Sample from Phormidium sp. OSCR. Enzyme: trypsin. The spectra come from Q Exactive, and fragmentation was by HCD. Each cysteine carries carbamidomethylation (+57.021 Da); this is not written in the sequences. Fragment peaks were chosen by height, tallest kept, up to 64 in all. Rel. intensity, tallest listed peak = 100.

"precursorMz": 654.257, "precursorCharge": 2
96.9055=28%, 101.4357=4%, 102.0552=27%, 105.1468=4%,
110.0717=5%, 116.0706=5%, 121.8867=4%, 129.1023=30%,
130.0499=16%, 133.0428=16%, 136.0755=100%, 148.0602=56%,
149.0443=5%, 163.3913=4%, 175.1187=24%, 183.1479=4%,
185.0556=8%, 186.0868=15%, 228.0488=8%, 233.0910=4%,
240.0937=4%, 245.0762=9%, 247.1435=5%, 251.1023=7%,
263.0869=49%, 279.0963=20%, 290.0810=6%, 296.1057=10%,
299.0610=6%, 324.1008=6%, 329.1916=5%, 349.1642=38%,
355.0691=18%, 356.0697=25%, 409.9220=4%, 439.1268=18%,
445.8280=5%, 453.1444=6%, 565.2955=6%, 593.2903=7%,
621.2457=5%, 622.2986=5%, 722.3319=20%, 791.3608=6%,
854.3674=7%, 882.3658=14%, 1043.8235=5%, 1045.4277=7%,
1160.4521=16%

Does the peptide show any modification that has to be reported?
None.

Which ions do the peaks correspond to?
148.0602 y1 +E, 263.0869 y2 +D, 593.2903 b5, 722.3319 b6 +E, 882.3658 b7 +C, 1045.4277 b8 +Y, 1160.4521 b9 +D, 130.0499 y1-H2O, 245.0762 y2-H2O, 565.2955 a5, 854.3674 a7, 233.0910 int(SY-H2O), 251.1023 int(SY), 279.0963 int(YD), 290.0810 int(EC), 296.1057 int(CY-CO), 324.1008 int(CY), 439.1268 int(CYD), 453.1444 int(YEC), 102.0552 imm. E, 133.0428 imm. C(cam), 136.0755 imm. Y

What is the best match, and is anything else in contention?
KVDSYECYDE [secure, 99%]

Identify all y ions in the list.
y1 and y2.

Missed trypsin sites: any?
Yes; the enzyme missed 1, after K1.

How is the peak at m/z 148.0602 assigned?
The m/z 148.0602 peak is y1, meaning the last residue (E), charge 1+.